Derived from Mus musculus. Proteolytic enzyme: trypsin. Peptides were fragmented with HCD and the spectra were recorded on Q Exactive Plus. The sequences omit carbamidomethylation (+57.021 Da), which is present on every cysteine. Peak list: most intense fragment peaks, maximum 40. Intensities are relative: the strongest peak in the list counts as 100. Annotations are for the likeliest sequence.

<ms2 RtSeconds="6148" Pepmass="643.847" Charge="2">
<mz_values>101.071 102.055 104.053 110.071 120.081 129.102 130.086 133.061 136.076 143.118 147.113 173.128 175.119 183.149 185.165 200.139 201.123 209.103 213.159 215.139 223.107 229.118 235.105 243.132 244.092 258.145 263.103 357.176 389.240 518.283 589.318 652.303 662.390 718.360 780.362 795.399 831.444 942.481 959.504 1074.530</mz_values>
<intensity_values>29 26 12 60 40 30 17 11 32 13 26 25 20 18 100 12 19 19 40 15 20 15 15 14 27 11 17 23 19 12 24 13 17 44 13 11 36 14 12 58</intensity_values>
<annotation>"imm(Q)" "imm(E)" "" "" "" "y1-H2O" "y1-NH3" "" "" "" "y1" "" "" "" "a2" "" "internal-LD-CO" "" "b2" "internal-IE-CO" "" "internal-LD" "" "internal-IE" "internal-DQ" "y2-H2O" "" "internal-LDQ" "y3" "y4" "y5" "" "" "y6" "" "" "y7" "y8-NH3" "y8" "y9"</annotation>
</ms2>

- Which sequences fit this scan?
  {"VLDQIEAELEK": "99%"}

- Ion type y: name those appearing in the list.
  y1, y3, y4, y5, y6, y7, y8 and y9.

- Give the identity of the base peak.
  mz=185.165; ion=a2; description=the first 2 residues (VL), charge 1+, minus CO